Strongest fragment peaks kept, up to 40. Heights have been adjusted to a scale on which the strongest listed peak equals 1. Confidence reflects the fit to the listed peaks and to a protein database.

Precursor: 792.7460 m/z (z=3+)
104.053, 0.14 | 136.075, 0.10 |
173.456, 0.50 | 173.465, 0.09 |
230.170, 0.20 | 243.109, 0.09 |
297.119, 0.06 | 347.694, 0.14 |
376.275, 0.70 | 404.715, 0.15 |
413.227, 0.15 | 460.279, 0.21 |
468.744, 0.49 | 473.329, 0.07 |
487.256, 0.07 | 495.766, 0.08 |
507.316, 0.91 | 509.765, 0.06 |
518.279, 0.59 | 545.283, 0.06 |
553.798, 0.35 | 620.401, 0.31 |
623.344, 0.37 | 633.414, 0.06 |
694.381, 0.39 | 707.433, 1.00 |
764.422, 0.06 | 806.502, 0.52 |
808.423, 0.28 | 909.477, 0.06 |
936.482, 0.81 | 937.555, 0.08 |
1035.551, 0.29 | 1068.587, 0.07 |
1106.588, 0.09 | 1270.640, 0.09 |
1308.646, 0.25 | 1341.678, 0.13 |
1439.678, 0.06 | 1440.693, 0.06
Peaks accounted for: 376.275: y1, 507.316: y2, 620.401: y3, 707.433: y4, 806.502: y5, 1068.587: y7, 1270.640: y9, 1341.678: y10, 460.279: b2, 623.344: b3, 694.381: b4, 808.423: b5, 936.482: b6, 1035.551: b7, 1106.588: b8, 1308.646: b10, 1439.678: b11, 243.109: internal-NQ, 104.053: immonium M, 136.075: immonium Y, 230.170: tag ion, 1440.693: b11 iso1
Top hit: [+229.1629]-MVYANQVASDMMVSLMK[+229.1629] - 0.99
Formula: C97[13C]8H176N22[15N]2O29S4
Mass error: +1.5 ppm
Source protein: A-kinase anchor protein 4 (AKAP4, Q5JQC9)
Taxon: Homo sapiens
Neutral mass: 2375.216 Da
Specificity: one end was not made by the enzyme

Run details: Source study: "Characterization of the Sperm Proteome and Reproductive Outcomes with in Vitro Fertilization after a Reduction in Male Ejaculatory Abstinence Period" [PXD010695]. Source organism: Homo sapiens. Digestion enzyme: trypsin. Acquisition: HCD on Orbitrap Fusion.